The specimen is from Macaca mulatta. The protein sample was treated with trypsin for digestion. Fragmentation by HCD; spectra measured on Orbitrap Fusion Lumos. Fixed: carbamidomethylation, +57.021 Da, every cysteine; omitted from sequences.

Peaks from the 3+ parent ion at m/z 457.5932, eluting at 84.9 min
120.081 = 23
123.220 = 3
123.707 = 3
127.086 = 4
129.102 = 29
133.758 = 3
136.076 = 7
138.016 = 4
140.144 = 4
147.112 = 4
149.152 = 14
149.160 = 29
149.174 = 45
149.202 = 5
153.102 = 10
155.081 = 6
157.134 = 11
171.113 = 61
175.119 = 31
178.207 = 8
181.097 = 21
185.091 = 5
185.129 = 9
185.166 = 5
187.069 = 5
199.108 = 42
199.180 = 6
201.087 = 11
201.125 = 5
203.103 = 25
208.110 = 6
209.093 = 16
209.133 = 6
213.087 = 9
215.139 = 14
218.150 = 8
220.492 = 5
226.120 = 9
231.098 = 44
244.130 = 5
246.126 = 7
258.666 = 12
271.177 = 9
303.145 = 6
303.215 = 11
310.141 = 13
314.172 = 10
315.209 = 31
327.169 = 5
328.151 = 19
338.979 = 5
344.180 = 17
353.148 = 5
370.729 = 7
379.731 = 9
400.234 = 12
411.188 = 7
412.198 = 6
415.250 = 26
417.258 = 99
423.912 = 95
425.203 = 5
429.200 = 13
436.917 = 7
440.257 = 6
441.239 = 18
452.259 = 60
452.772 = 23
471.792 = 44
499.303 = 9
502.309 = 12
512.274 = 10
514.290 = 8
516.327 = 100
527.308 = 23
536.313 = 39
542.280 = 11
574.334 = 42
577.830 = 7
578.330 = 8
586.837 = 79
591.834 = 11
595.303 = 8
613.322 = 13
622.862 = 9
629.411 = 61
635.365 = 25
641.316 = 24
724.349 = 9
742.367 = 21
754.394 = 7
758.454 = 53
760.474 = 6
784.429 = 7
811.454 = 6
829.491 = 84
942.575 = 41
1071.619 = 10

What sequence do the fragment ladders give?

At charge 3+, a precursor m/z of 457.5932 gives a neutral mass of 1369.758 Da.

The y series is read from the C-terminus and starts from water plus a proton (19.018):
y1 175.119: +156.101 = R
y2 303.215: +128.096 = K
y3 417.258: +114.043 = N
y4 516.327: +99.069 = V
y5 629.411: +113.084 = L/I
y6 758.454: +129.043 = E
y7 829.491: +71.037 = A
y8 942.575: +113.084 = L/I
y9 1071.619: +129.044 = E
From the end of the y ladder to the whole peptide (MH+): 299.15 = a gap consistent with L/I + W

b ions, from the N-terminus, starting at a proton (1.007):
b2 199.108: +198.101 = a gap consistent with P + T
b4 429.200: +230.092 = a gap consistent with E + T, or M + V
b5 542.280: +113.080 = L/I
b6 613.322: +71.042 = A
b7 742.367: +129.045 = E

From b 199.108, y 1071.619 and the neutral mass: 101.05 = T

Putting the steps together: <gap 198.101>TELAELVNKR. This is not a full sequence. L is written for L/I.

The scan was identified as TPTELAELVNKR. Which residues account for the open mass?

198.101 Da is TP, whose residues add up to 198.100.
Whole peptide: calculated 1369.757 Da, measured 1369.758.

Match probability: 99%
Peak annotations: y1+ = 175.119; y2+ = 303.215; y3+ = 417.258; y3++ = 209.133; y4+ = 516.327; y4++ = 258.666; y5+ = 629.411; y5++ = 315.209; y6+ = 758.454; y6++ = 379.731; y7+ = 829.491; y7++ = 415.250; y8+ = 942.575; y8++ = 471.792; y9+ = 1071.619; y9++ = 536.313; y10++ = 586.837; y11++ = 635.365; y11+++ = 423.912; b2+ = 199.108; b4+ = 429.200; b5+ = 542.280; b6+ = 613.322; b7+ = 742.367; y3-NH3+ = 400.234; y4-NH3+ = 499.303; y6-H2O++ = 370.729; y9-H2O++ = 527.308; y10-H2O++ = 577.830; b2-H2O+ = 181.097; b4-H2O+ = 411.188; b7-H2O+ = 724.349; a2+ = 171.113; a5+ = 514.290; internal-LA-CO = 157.134; internal-LA = 185.129; internal-AE = 201.087; internal-TE-CO = 203.103; internal-TE-H2O = 213.087; internal-TE = 231.098; internal-PTE-H2O = 310.141; internal-ELA = 314.172; internal-PTE = 328.151; internal-TEL = 344.180; internal-PTEL = 441.239; internal-PTELA = 512.274; internal-PTELAE = 641.316; y10-H2O++ isotope = 578.330